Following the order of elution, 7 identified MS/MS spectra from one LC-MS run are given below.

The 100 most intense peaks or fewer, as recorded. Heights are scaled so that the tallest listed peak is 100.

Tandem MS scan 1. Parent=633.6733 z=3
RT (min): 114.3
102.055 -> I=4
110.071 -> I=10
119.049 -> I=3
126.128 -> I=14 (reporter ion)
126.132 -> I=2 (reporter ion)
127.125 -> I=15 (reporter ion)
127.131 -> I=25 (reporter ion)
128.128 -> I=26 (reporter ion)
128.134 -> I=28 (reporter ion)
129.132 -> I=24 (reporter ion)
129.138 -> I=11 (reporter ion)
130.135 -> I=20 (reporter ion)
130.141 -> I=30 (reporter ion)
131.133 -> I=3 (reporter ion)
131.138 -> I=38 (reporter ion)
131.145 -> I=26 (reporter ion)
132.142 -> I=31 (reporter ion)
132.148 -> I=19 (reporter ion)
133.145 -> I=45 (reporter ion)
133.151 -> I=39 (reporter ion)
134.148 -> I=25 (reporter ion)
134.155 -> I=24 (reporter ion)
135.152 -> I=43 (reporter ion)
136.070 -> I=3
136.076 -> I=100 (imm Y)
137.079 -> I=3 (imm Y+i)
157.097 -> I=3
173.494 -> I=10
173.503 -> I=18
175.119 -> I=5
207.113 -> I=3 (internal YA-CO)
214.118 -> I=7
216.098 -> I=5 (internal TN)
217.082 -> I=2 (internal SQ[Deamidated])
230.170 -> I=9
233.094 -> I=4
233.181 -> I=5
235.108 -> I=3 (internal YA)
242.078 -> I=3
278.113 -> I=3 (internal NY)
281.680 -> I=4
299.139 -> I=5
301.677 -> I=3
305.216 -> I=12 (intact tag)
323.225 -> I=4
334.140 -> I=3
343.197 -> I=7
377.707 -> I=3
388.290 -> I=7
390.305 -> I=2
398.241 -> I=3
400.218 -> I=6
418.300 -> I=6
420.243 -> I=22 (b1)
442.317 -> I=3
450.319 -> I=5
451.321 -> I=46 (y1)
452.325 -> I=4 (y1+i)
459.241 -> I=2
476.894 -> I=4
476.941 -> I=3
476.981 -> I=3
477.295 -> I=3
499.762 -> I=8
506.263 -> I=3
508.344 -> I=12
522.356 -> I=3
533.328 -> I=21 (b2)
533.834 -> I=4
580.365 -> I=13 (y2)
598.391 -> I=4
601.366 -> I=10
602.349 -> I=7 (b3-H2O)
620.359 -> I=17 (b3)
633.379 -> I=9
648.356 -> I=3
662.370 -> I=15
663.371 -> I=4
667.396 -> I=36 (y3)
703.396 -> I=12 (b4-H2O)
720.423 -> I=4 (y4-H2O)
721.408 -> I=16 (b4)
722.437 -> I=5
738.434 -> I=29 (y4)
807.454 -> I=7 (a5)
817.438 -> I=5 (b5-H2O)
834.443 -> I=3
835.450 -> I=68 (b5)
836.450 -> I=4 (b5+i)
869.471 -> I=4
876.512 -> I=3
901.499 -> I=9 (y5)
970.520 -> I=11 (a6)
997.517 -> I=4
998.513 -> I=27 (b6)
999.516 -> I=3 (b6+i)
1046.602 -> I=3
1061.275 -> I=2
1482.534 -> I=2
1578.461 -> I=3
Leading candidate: [TMTpro]-DISTNYYASQ[Deamidated]K[TMTpro] - 99%

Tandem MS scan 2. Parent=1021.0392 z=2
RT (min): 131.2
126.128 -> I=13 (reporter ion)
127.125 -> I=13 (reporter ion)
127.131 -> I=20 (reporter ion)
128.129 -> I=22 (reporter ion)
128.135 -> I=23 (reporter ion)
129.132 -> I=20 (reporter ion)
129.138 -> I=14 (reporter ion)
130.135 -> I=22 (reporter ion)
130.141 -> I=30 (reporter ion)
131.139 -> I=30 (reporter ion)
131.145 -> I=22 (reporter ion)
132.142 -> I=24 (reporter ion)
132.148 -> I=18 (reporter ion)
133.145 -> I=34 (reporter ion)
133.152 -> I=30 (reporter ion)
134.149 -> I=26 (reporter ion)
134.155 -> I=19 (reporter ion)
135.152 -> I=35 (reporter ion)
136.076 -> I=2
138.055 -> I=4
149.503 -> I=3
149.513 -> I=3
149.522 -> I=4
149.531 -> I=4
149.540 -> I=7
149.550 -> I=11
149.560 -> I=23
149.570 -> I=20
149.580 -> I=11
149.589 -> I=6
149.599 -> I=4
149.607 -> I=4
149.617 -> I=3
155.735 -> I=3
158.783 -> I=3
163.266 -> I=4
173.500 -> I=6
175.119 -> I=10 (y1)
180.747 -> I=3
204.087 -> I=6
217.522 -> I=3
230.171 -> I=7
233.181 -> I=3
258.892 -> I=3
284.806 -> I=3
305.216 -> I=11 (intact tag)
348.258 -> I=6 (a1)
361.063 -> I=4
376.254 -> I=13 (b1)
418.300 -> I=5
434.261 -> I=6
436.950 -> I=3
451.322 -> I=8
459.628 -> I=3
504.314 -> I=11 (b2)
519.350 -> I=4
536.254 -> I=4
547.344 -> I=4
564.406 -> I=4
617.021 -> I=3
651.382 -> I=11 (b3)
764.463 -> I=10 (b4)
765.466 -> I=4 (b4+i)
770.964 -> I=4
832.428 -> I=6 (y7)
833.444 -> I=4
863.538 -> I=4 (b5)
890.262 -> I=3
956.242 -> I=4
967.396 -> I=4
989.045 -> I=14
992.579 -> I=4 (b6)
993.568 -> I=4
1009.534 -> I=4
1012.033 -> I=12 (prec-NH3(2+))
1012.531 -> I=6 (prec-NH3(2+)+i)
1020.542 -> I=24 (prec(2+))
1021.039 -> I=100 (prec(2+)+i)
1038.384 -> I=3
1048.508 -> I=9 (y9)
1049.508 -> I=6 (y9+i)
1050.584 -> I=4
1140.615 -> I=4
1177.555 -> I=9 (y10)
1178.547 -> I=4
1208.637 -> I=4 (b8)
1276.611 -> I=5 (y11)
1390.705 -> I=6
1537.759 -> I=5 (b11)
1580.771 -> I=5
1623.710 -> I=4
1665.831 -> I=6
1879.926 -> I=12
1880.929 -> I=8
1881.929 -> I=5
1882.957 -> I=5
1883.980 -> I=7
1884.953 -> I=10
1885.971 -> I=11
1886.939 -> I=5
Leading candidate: [TMTpro]-AQFLVESESQNTVQR picked at isotope +1 - 99%

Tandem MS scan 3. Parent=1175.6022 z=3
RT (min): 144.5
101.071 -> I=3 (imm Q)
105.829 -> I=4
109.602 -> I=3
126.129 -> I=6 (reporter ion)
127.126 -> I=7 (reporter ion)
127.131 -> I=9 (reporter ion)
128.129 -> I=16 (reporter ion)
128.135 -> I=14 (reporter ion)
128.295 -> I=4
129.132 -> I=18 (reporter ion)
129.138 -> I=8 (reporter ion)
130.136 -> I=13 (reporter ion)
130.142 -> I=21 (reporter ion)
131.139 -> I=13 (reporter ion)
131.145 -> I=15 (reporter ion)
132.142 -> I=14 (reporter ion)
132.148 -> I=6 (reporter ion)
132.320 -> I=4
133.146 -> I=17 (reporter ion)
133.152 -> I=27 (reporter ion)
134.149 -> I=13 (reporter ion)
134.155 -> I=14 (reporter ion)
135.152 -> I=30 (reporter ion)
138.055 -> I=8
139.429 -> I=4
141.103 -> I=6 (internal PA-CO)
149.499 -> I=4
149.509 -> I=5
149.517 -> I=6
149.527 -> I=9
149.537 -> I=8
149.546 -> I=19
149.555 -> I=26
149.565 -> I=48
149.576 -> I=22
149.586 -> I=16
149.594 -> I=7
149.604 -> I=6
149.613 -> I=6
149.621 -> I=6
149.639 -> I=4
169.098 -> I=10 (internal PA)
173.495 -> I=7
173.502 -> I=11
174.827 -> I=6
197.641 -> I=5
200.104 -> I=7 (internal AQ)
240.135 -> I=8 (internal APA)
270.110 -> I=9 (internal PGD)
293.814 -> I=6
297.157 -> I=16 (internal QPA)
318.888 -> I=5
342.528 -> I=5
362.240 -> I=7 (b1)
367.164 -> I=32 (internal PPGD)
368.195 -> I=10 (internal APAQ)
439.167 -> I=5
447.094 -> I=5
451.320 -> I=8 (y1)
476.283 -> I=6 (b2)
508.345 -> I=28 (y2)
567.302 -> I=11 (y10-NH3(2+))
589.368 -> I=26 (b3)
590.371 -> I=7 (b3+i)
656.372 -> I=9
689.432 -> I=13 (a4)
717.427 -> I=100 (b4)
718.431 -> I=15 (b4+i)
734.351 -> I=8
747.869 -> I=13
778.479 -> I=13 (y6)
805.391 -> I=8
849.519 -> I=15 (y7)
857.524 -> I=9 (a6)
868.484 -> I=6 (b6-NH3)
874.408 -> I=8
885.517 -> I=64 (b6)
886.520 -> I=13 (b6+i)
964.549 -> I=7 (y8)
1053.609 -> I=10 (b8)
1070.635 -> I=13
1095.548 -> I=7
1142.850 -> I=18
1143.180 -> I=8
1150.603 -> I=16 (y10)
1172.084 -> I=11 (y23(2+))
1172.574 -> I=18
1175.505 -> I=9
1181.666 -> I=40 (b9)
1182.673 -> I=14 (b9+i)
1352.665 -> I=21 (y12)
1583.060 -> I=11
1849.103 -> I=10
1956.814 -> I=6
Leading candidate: [TMTpro]-GNLQPAPAQPPGDPAAQASVSN[Deamidated]GEDAGGGVGK[TMTpro] picked at isotope +1 - 90%

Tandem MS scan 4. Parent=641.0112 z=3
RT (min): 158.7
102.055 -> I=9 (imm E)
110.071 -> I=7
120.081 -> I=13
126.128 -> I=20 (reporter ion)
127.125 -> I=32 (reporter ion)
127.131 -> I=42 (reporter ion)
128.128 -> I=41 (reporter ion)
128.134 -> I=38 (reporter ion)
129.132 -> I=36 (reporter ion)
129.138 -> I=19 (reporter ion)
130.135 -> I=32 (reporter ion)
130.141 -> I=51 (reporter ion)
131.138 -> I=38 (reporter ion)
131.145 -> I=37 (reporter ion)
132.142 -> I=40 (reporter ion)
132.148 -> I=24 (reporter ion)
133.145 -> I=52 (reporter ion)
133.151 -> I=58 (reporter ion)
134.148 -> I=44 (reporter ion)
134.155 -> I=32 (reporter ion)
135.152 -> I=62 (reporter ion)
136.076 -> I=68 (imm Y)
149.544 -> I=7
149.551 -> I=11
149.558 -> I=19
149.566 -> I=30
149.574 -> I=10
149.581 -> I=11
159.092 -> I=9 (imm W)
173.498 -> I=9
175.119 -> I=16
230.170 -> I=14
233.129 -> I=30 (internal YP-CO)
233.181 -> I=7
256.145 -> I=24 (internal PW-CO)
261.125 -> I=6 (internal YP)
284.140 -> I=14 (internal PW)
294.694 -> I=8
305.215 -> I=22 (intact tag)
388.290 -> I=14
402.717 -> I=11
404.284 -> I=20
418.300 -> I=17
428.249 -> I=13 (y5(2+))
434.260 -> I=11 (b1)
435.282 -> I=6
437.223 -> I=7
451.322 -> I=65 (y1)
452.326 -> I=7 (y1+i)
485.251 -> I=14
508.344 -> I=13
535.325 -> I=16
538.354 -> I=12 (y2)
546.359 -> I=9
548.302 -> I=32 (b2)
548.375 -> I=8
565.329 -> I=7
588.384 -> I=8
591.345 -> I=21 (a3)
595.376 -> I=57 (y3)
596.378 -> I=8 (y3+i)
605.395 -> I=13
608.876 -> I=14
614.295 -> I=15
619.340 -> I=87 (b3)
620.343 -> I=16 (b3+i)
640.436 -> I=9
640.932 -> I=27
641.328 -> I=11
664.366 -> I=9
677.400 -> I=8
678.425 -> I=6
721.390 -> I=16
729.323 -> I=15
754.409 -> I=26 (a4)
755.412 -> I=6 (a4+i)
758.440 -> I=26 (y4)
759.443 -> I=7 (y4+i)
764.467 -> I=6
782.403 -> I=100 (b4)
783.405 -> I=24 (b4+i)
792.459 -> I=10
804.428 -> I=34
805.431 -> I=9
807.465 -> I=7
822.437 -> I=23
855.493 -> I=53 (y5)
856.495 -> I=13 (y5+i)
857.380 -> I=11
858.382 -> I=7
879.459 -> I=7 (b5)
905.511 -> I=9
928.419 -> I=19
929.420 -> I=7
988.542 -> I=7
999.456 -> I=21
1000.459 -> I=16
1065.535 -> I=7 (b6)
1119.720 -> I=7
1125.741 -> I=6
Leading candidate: [TMTpro]-ENAYPWPYGSK[TMTpro] picked at isotope +1 - 99%

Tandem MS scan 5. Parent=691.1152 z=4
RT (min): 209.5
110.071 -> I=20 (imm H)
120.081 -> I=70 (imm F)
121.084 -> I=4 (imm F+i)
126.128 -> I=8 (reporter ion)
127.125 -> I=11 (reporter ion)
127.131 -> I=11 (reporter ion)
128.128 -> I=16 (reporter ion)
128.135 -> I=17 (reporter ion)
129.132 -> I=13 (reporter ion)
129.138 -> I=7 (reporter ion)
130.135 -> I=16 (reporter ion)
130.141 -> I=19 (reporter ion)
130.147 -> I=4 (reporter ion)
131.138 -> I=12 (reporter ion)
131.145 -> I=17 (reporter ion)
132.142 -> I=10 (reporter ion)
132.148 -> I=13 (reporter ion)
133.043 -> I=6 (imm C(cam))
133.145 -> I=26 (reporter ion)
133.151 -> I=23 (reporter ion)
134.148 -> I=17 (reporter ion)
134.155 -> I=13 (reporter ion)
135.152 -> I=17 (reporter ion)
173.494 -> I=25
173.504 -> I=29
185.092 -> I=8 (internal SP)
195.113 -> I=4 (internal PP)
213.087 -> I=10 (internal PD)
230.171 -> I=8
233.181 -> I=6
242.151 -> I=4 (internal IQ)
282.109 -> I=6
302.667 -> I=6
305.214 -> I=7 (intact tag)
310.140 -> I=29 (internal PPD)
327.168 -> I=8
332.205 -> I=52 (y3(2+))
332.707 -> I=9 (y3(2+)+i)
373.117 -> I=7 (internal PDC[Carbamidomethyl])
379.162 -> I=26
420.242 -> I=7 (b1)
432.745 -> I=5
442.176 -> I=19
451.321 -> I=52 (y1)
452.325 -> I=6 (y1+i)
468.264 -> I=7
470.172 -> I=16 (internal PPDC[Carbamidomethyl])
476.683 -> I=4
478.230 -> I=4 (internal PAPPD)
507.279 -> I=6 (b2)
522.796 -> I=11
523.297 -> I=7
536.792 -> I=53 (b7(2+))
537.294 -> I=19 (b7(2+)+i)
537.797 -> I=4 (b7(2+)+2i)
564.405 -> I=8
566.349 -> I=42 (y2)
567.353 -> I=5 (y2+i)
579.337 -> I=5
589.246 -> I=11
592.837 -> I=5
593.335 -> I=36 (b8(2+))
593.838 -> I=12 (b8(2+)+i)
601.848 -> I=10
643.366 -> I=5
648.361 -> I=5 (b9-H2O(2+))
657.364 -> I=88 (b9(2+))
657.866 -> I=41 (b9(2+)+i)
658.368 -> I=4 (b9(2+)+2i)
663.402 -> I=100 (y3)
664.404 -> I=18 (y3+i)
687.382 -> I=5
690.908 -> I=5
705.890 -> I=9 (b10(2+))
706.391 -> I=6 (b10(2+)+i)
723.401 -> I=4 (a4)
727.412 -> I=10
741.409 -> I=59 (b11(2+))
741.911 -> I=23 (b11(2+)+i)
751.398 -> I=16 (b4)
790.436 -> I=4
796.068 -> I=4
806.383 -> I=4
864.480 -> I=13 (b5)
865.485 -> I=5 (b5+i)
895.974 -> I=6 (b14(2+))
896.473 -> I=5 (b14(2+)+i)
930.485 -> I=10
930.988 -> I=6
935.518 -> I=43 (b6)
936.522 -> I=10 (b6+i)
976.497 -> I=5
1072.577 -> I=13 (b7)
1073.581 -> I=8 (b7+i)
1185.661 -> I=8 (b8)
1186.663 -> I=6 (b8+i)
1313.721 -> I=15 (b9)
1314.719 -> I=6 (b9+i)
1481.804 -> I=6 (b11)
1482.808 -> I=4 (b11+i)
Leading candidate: [TMTpro]-DSPFIAHIQPAPPDC[Carbamidomethyl]FPDK[TMTpro] picked at isotope +1 - 99%

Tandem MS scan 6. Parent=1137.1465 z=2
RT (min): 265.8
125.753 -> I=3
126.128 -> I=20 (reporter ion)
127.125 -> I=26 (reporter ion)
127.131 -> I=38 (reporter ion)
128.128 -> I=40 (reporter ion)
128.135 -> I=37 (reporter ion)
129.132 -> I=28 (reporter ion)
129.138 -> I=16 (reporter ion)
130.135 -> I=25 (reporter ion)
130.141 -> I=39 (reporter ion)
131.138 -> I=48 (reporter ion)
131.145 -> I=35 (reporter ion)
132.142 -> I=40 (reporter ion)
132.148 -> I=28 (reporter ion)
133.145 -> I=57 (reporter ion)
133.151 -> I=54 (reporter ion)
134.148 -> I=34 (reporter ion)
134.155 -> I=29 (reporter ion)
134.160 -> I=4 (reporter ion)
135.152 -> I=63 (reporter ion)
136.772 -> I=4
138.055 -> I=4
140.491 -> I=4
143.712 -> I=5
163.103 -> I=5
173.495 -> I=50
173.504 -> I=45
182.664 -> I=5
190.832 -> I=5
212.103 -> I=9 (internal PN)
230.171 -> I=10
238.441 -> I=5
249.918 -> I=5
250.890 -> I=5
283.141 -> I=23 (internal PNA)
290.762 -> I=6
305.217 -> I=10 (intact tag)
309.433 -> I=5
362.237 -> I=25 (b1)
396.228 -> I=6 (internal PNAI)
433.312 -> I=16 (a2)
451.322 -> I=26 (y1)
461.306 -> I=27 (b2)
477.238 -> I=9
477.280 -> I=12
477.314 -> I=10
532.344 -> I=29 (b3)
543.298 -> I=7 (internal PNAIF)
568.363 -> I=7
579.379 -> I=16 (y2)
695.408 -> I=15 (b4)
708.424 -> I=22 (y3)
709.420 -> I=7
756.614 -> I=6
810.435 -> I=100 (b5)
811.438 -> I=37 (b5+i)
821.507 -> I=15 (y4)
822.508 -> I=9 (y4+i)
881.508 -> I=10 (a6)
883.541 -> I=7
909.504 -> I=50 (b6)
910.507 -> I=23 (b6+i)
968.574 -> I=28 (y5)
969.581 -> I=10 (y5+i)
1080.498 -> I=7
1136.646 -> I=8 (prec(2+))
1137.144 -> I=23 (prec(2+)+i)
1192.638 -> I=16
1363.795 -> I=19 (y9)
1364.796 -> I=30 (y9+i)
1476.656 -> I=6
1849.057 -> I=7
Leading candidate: [TMTpro]-GVAYDVPNAIFLEQK[TMTpro] picked at isotope +1 - 95%

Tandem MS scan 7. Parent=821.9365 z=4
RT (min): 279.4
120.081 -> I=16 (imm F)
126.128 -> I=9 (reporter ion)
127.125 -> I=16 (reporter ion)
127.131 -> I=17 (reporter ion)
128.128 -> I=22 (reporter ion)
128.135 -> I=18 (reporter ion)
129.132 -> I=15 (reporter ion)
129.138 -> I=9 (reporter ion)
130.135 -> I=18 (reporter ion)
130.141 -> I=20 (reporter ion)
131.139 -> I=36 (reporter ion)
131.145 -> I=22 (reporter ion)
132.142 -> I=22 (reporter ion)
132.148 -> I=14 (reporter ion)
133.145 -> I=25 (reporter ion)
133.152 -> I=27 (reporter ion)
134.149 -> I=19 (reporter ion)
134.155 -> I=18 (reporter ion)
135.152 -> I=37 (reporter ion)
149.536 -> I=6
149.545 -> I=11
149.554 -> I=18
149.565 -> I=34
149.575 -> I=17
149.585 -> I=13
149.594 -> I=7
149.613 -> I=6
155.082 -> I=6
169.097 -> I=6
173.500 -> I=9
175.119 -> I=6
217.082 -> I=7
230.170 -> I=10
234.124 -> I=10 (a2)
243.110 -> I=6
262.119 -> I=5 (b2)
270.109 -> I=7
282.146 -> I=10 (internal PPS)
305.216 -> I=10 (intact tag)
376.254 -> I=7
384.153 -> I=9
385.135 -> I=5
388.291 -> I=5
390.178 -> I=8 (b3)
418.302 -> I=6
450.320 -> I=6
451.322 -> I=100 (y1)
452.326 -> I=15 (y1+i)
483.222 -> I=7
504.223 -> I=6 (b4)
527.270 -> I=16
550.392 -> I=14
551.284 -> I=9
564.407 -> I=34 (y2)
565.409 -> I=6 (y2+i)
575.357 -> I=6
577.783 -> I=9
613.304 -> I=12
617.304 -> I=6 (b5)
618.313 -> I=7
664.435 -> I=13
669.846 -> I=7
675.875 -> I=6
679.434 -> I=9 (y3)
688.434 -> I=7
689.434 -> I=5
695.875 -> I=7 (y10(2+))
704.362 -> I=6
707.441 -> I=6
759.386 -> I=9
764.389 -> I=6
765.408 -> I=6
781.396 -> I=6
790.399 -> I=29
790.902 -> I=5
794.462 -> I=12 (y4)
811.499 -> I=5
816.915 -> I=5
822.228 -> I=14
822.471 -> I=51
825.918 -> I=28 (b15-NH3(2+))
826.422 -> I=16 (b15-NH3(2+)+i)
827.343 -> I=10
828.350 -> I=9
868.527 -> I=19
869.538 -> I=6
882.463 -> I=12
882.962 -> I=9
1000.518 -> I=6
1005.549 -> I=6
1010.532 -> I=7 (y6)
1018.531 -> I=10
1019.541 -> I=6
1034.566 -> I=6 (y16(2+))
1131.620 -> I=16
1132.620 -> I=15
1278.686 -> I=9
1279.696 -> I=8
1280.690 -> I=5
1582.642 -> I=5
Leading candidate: NFQNIFPPSATLHLSNIPPSVSEDDLK[TMTpro] - 90%

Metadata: organism=Mus musculus. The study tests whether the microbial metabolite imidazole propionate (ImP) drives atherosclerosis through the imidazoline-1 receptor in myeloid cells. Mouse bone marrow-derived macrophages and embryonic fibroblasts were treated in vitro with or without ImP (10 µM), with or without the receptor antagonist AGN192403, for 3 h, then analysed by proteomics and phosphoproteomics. Peptides were generated by digestion with trypsin. MS2 spectra: HCD, acquired on Orbitrap Fusion.